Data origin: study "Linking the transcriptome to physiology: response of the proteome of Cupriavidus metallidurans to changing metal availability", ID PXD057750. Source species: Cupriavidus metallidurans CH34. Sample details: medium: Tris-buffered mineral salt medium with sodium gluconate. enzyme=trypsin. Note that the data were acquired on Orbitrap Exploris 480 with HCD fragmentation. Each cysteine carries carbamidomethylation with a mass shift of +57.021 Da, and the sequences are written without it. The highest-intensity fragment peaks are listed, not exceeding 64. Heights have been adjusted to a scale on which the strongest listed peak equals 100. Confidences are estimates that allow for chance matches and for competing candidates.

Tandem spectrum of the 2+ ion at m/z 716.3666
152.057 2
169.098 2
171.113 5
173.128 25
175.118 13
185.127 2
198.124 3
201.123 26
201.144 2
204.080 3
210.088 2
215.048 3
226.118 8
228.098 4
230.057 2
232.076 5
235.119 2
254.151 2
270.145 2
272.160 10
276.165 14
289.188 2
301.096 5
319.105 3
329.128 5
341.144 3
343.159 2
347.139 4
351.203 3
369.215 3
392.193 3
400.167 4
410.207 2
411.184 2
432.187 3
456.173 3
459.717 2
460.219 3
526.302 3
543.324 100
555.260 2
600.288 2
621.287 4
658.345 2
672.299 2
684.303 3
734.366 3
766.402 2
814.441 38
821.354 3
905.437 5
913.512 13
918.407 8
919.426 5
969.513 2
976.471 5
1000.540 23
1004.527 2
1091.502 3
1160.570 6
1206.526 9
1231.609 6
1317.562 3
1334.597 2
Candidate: SLACSVVGDPATVR
Assignment confidence: high
Monoisotopic mass: 1430.7188 Da
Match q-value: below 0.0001
Protein: Luciferase-like monooxygenase (Rmet_5936, Q1LAN1)
Neutral mass: 1430.719 Da
Annotation:
int PA	169.098
a2+	173.128
y1+	175.118
int LA	185.127
b2+	201.123
int AC-CO	204.080
int AC	232.076
b3-H2O+	254.151
int PAT	270.145
b3+	272.160
int ACS-H2O	301.096
int ACS	319.105
int CSV-H2O	329.128
int GDPA	341.144
int CSV	347.139
int PATV	369.215
b4+	432.187
y5-NH3+	526.302
y5+	543.324
y6+	658.345
y8+	814.441
y9+	913.512
y10+	1000.540
y11+	1160.570
y12+	1231.609